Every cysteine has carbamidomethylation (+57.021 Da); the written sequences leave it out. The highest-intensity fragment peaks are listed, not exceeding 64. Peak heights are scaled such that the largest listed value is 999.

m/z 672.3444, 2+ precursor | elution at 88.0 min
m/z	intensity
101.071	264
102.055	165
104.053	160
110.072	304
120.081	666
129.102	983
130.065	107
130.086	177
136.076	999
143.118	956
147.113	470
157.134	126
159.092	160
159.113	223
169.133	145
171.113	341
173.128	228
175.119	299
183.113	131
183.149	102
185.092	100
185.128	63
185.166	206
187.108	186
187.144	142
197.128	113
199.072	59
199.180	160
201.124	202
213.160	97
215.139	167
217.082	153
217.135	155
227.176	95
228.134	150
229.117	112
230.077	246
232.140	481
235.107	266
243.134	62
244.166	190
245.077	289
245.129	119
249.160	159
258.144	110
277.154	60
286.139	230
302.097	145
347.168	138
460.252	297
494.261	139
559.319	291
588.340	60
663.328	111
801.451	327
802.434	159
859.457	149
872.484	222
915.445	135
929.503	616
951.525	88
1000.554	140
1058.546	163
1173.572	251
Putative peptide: GIDEGAELVLDGR
Match confidence: very strong
Elemental formula: C56H94N16O22
Calculated mass: 1342.6729 Da
Share of listed intensity explained: 34%
Measured neutral mass: 1342.674 Da
What each peak is:
y(1)	175.119
y(2)	232.140
y(3)	347.168
y(4)	460.252
y(5)	559.319
y(7)	801.451
y(8)	872.484
y(9)	929.503
y(10)	1058.546
y(11)	1173.572
b(2)	171.113
b(3)	286.139
a(2)	143.118
a(3)	258.144
internal-DEG	302.097
imm. E	102.055

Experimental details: The protein sample was treated with trypsin for digestion.